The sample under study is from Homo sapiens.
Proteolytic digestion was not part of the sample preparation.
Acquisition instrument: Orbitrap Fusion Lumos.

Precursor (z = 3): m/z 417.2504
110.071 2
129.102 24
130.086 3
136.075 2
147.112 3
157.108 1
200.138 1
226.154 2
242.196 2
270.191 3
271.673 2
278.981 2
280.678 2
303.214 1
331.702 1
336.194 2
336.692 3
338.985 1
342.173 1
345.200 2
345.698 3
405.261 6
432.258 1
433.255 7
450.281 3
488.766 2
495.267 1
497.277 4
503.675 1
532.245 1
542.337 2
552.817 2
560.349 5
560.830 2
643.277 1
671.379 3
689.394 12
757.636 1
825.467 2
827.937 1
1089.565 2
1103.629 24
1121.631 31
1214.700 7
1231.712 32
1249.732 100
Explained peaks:
precursor 1249.732
b8 1103.629
y1-H2O 129.102
y5 689.394
b3 433.255
a3 405.261
y4 560.349
b2 270.191
b5-H2O++ 336.692
y1 147.112
y1-NH3 130.086
b5++ 345.698
y5-H2O 671.379
Imm-Y 136.075
y4++ 280.678
y4-H2O++ 271.673
y5++ 345.200
y4-H2O 542.337
y5-H2O++ 336.194
a2 242.196
Interpretation: RLYKEERKK [high, 99%]
Formula: C55H96N18O15
Share of listed intensity explained: 66%
Cleavages seen: 5 of 8
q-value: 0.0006
Source protein: Ankyrin repeat domain-containing protein 11 (ANKRD11, Q6UB99)
Location: 759-767
Species: Homo sapiens
Residues the ladder does not order: R1-L2, E6-K8